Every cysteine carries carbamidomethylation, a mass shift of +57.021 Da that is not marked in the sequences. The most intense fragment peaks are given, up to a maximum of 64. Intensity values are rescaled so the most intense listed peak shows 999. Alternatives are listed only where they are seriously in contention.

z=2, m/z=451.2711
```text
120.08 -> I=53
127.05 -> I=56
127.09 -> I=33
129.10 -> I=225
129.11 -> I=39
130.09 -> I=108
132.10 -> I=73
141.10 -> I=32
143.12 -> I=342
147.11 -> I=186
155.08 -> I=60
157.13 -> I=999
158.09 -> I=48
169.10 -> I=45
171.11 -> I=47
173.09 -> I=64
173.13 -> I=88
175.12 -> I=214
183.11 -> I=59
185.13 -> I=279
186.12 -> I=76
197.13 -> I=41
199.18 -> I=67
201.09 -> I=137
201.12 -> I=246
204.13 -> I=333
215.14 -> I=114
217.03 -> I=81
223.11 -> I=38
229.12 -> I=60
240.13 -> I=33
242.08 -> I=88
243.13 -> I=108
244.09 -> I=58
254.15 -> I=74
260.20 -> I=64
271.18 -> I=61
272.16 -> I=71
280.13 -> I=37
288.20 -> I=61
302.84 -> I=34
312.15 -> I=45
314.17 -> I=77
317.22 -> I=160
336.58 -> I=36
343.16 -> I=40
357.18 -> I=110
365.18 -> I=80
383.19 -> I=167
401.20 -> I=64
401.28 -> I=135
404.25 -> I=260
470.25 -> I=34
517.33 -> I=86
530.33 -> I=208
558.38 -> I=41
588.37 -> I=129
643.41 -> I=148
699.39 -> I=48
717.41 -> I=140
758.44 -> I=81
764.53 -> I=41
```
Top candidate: ALEALSLGK
Probability: 99%
Runners-up: none in contention
Monoisotopic mass: 900.5280 Da
Precursor mass error: -0.4 ppm
Source protein: NADPH-dependent 7-cyano-7-deazaguanine reductase (queF, B4F2E4)
Location: 9-17
What each peak is:
- 129.10: y1-H2O
- 130.09: y1-NH3
- 147.11: y1
- 157.13: a2
- 185.13: b2
- 186.12: y2-H2O
- 204.13: y2
- 254.15: ALS-H2O internal
- 272.16: ALS internal
- 314.17: b3
- 317.22: y3
- 401.20: EALS internal
- 404.25: y4
- 517.33: y5
- 588.37: y6
- 699.39: y7-H2O
- 717.41: y7
Likely also present: GSDLELLR [z=2] - y1 175.12, y2 288.20, y3 401.28, y4 530.33, y5 643.41, y6 758.44

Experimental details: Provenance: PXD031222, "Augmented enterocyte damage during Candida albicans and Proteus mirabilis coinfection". Organisms in this study: Candida albicans and Proteus mirabilis HI4320. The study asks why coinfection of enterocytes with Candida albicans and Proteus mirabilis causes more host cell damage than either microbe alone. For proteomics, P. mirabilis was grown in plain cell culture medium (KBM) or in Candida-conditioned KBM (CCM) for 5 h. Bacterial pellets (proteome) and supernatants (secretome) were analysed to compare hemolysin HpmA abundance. Recorded for this sample: strain: HI4320; medium: KBM cell culture medium; treatment: none (unconditioned medium); time: 5 h. Digested with trypsin. Recorded on Q Exactive HF.